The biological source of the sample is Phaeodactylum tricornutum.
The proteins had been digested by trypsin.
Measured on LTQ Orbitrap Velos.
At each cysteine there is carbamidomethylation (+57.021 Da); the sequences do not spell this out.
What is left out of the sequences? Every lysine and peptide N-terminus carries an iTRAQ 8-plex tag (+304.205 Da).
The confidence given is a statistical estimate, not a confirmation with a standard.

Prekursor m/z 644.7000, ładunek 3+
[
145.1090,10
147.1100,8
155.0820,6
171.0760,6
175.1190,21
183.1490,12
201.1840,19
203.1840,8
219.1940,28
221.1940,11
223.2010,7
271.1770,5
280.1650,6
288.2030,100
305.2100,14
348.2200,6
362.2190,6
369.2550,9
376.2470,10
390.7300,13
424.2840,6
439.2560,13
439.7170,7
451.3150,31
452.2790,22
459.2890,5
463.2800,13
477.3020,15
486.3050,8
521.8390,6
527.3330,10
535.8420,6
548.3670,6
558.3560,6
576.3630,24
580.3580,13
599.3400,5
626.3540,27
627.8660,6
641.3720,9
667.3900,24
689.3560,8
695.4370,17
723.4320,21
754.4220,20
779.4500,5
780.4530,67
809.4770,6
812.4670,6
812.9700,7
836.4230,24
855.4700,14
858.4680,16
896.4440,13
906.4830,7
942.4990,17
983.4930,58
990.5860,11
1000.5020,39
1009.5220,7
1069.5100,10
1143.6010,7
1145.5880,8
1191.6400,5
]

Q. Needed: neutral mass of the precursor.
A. Mass (neutral) 1931.078 Da, computed as (m/z − 1.00728) × 3.

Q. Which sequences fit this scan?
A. ASIFGPLSTSSEK (0.99)

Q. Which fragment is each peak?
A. {"cleaved tag": 305.2100, "b_1": 376.2470, "y_1": 451.3150, "b_2": 463.2800, "a_3": 548.3670, "b_3-18": 558.3560, "b_3": 576.3630, "y_2": 580.3580, "y_3": 667.3900, "a_4": 695.4370, "b_4": 723.4320, "y_4": 754.4220, "b_5": 780.4530, "y_5": 855.4700, "y_6": 942.4990, "b_7": 990.5860, "y_9-18": 1191.6400}

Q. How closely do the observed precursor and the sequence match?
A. The m/z calculates to 644.7014, so the error is -2.2 ppm.

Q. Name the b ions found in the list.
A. b1, b2, b3, b4, b5 and b7.

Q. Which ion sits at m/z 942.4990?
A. The ion y_6 gives the peak at m/z 942.4990; it corresponds to the last 6 residues (STSSEK), charge 1+.